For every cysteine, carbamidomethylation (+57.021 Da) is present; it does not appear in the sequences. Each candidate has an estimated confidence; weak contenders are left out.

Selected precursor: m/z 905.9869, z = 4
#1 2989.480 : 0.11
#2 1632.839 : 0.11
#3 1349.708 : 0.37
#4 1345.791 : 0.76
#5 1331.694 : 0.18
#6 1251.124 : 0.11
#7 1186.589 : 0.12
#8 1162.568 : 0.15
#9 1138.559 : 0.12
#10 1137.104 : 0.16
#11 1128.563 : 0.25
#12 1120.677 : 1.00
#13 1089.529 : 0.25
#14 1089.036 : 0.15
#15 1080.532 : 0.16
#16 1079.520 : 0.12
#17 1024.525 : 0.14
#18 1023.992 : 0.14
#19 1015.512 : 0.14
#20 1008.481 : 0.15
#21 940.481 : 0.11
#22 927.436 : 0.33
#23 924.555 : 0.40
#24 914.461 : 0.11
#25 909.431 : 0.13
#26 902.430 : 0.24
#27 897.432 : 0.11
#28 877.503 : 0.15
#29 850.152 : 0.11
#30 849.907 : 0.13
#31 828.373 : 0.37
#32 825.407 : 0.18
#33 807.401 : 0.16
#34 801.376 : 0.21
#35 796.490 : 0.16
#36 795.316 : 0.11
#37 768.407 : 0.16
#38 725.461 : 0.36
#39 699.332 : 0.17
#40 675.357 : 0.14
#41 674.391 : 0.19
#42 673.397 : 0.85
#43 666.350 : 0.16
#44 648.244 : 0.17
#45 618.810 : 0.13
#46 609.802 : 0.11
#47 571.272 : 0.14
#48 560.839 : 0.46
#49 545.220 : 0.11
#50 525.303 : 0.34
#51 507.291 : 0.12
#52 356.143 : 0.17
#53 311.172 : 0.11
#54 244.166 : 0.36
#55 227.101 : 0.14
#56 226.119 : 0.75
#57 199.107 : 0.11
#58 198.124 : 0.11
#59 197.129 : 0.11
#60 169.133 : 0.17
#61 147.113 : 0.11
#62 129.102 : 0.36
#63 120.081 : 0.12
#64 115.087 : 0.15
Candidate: EAKPVPQEQQTLPSVSAEQEVPQPVQAPASLLPK
Confidence: 0.90
Modified residues: none
Theoretical neutral mass: 3619.9097 Da
Error: +2.4 ppm
Intensity explained: 63%
Cleavages seen: 13 of 33
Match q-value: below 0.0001
From protein: Uncharacterized protein C1orf198 homolog (Q8C3W1)
Protein positions: 239-272
Organism: Mus musculus
Precursor neutral mass: 3619.918 Da
Fragment matches: y1-H2O at 129.102, y1 at 147.113, int(PV-CO) at 169.133, int(PV) at 197.129, int(PQ-CO) at 198.124, int(PQ) at 226.119, y2 at 244.166, b3-H2O at 311.172, b5-H2O at 507.291, b5 at 525.303, y11++ at 560.839, int(PSVSAE) at 571.272, b11-H2O++ at 609.802, b11++ at 618.810, b12-H2O++ at 666.350, y13++ at 673.397, b12++ at 675.357, y7 at 725.461, y8 at 796.490, y9 at 924.555, b19-H2O++ at 1015.512, b19++ at 1024.525, b20-NH3++ at 1080.532, b20++ at 1089.036, b20++ iso1 at 1089.529, y11 at 1120.677, b21++ at 1138.559, b23++ at 1251.124, b12-H2O at 1331.694, y13 at 1345.791, b12 at 1349.708, b15 at 1632.839

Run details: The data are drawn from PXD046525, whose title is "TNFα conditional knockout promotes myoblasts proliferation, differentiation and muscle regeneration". The sample is from Mus musculus. Conditions of this sample: material: primary myoblasts; genotype: floxed control (Tnf flox); time: 2 days differentiation; extract: cytoplasmic protein fraction. Peptides were produced with trypsin as the protease. The mass spectrometer used was Orbitrap Exploris 480, with HCD as the fragmentation method.